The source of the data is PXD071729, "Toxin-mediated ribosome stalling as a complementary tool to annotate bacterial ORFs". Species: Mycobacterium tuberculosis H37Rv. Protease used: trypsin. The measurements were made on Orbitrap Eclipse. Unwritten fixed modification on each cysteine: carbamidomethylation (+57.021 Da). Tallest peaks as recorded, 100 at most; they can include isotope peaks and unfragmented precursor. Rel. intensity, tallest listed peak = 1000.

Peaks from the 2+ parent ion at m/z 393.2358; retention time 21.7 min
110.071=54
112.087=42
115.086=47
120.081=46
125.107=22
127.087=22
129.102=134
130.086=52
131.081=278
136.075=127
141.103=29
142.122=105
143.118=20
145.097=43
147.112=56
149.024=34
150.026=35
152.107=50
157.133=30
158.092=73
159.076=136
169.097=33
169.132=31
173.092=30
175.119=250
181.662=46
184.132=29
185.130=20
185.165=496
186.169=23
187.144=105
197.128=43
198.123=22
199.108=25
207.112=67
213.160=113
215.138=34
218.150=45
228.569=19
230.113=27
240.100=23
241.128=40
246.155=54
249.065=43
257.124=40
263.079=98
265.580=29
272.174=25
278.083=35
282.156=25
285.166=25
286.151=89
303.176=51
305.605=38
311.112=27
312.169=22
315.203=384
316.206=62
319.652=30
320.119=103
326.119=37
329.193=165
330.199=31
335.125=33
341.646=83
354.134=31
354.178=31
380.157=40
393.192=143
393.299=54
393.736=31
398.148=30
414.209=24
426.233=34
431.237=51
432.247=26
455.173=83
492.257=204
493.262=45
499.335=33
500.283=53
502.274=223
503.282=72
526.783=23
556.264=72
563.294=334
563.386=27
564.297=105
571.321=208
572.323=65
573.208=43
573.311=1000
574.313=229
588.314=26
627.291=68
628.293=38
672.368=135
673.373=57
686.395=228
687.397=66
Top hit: VLAAQQR, 99%
Modified residues: none
Elemental formula: C33H60N12O10
Calculated monoisotopic mass: 784.4555 Da
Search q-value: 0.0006
Protein: Peptidase M20 domain-containing protein 2 (amiB1, L7N690)
Protein positions: 384-390
Stretches of unproven order: none
Fragment assignments: {"175.119": "y1", "303.176": "y2", "431.237": "y3", "502.274": "y4", "573.311": "y5", "686.395": "y6", "213.160": "b2", "158.092": "y1-NH3", "285.166": "y2-H2O", "286.151": "y2-NH3", "414.209": "y3-NH3", "185.165": "a2", "112.087": "imm. R-NH3", "186.169": "a2 isotope", "503.282": "y4 isotope", "574.313": "y5 isotope", "687.397": "y6 isotope"}